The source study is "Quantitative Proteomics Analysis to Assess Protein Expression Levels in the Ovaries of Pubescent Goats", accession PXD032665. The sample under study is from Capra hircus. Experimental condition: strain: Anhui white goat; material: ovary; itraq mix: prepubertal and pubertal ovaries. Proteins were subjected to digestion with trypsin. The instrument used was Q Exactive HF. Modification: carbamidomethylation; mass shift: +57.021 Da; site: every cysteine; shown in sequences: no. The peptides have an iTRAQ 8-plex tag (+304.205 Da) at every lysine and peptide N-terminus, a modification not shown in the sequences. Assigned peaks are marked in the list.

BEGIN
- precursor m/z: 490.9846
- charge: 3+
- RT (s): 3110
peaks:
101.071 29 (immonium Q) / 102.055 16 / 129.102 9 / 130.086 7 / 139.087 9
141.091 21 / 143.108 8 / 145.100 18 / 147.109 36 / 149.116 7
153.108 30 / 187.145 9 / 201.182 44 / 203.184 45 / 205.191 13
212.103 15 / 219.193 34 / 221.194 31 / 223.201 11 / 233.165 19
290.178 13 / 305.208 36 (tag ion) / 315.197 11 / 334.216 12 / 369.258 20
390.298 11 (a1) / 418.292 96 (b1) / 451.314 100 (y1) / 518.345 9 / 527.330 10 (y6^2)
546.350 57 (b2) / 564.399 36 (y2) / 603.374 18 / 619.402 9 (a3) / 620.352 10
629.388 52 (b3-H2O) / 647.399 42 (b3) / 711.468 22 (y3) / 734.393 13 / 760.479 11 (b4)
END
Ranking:
#1 LQTIFLK - 99%
Mods: only the fixed ones
Formula: C56[13C]14H119N15[15N]2O16
Mass error: -7.6 ppm
Share of listed intensity explained: 51%
Bond coverage: 6 of 6
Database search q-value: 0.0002
Precursor neutral mass: 1469.932 Da